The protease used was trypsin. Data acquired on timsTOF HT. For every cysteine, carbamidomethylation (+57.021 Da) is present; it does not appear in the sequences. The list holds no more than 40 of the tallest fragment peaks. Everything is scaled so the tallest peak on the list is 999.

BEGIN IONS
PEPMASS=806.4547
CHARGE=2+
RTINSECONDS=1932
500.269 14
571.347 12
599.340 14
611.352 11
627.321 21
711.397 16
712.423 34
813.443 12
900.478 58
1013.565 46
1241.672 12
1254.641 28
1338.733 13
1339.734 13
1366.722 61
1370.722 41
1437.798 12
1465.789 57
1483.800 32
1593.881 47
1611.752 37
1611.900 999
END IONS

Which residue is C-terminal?
The residue is lysine (K).

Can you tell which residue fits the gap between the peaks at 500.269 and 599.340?
Gap: 99.071 | Match: valine (V) | Residue mass: 99.068

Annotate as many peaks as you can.
611.352 [y5], 813.443 [y7 +TT], 900.478 [y8 +S], 1013.565 [y9 +L], 1241.672 [y11 +EV], 1370.722 [y12 +E], 1483.800 [y13 +I], 500.269 [b4], 599.340 [b5 +V], 712.423 [b6 +L], 627.321 [b11(2+)], 1366.722 [b12 +L], 1465.789 [b13 +V], 571.347 [a5], 1338.733 [a12], 1437.798 [a13], 1611.900 [precursor], 1339.734 [a12 isotope]

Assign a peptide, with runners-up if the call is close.
KIEEVLSTTHDLVK, very high, 99%

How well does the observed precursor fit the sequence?
The deviation from the calculated m/z of 806.4512 is +4.3 ppm.